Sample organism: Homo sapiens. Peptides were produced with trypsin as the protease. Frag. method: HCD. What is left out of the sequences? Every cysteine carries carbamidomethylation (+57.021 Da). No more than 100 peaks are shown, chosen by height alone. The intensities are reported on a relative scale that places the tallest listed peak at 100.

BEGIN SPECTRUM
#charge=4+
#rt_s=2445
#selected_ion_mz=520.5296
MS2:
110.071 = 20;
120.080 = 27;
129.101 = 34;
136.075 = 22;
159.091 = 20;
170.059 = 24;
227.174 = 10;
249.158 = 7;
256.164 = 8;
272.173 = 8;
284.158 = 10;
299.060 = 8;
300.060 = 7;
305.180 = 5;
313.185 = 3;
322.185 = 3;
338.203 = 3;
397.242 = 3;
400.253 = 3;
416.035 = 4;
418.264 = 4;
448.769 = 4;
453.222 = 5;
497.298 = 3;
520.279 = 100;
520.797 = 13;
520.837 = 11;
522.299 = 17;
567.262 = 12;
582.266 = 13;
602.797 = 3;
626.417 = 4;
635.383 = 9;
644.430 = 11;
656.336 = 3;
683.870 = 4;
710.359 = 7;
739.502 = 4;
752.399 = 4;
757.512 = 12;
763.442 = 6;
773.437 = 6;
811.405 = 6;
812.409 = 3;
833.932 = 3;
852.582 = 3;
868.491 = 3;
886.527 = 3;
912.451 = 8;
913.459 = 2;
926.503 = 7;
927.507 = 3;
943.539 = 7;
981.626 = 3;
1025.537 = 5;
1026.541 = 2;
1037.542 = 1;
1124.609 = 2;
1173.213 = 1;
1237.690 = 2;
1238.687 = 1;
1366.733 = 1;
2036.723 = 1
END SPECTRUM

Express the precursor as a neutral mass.
It is 2078.089 Da, since (m/z − 1.00728) × 4 gives that value.

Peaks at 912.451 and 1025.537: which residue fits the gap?
A difference of 113.086 is observed; it matches leucine or isoleucine (L/I), residue mass 113.084.

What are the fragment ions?
- 453.222: y3 +FMR
- 582.266: y4 +E
- 710.359: y5 +K
- 811.405: y6 +T
- 912.451: y7 +T
- 1025.537: y8 +L
- 1124.609: y9 +V
- 1237.690: y10 +L
- 1366.733: y11 +E
- 683.870: y11++
- 752.399: y12++ +H
- 833.932: y13++ +Y
- 272.173: a2
- 110.071: Imm-H
- 120.080: Imm-F
- 136.075: Imm-Y
- 159.091: Imm-W
- 812.409: y6 iso1
- 913.459: y7 iso1
- 1026.541: y8 iso1
- 1238.687: y10 iso1

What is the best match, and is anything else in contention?
WLLYHELVLTTKEFMR (prob. 99%)